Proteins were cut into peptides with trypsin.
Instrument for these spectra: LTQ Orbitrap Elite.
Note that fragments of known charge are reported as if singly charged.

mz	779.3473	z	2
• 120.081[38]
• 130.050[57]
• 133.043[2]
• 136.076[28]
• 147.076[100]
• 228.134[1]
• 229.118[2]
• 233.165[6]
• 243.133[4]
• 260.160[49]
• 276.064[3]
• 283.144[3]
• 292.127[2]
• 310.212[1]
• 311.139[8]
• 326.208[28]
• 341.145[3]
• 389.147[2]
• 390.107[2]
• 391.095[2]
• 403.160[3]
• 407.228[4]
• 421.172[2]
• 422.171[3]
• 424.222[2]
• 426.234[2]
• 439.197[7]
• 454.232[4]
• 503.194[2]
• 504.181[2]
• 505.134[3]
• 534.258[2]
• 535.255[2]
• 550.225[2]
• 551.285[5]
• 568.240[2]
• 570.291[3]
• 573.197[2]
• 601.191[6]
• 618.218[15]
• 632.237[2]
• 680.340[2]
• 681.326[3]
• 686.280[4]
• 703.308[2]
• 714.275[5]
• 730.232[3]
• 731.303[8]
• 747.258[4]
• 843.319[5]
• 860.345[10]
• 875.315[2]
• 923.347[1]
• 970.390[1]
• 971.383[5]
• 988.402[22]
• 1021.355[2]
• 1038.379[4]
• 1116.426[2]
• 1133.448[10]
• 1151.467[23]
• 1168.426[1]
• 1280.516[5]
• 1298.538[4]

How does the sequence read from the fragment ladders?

From precursor m/z 779.3473 and charge 2+, the neutral mass comes to 1556.680 Da.

y fragments, read from the C-terminus, starting with one water and one proton (19.018):
y1 147.076: +128.058 = Q
y2 260.160: +113.084 = L/I
y3 407.228: +147.068 = F
y4 570.291: +163.063 = Y
Step from the final y ion to the whole peptide (MH+): 987.40 = residues not identified by this step

The b ladder begins at 1.007 (a proton) and is read from the N-terminus:
b2 229.118: +228.111 = a mass that would fit D + L/I, or E + V, or M + P
b3 389.147: +160.029 = C(+57.02)
b5 618.218: +229.071 = a mass that would fit D + N
b6 731.303: +113.085 = L/I
b7 860.345: +129.042 = E
b8 988.402: +128.057 = Q
b9 1151.467: +163.065 = Y
b10 1298.538: +147.071 = F
Subtracting water and the last b ion from MH+: 241.14 = a mass that would fit L/I + Q

The steps fix [228.111]C[Carbamidomethyl][229.071]LEQYFLQ, where a mass stands for residues that they leave open. Leu and Ile weigh the same, so both are written L.

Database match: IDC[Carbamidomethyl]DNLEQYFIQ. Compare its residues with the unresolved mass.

The gap of 228.111 is ID, calculated 228.111.
The gap of 229.071 is DN, calculated 229.070.
The peptide's calculated mass is 1556.682 Da.

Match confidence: very strong
Fragment ions: 120.081 -> immonium F | 130.050 -> y1-NH3 | 133.043 -> immonium C(cam) | 136.076 -> immonium Y | 147.076 -> y1 | 228.134 -> int. NL | 229.118 -> b2 | 243.133 -> y2-NH3 | 260.160 -> y2 | 276.064 -> int. DC[Carbamidomethyl] | 283.144 -> int. YF-CO | 292.127 -> int. QY | 311.139 -> int. YF | 389.147 -> b3 | 390.107 -> int. C[Carbamidomethyl]DN | 391.095 -> int. DC[Carbamidomethyl]D | 403.160 -> int. EQY-H2O | 407.228 -> y3 | 421.172 -> int. EQY | 424.222 -> int. YFI | 439.197 -> int. QYF | 503.194 -> int. C[Carbamidomethyl]DNL | 505.134 -> int. DC[Carbamidomethyl]DN | 534.258 -> int. LEQY | 568.240 -> int. EQYF | 570.291 -> y4 | 601.191 -> b5-NH3 | 618.218 -> b5 | 681.326 -> y5-NH3 | 703.308 -> a6 | 714.275 -> b6-NH3 | 731.303 -> b6 | 843.319 -> b7-NH3 | 860.345 -> b7 | 970.390 -> b8-H2O | 971.383 -> b8-NH3 | 988.402 -> b8 | 1133.448 -> b9-H2O | 1151.467 -> b9 | 1280.516 -> b10-H2O | 1298.538 -> b10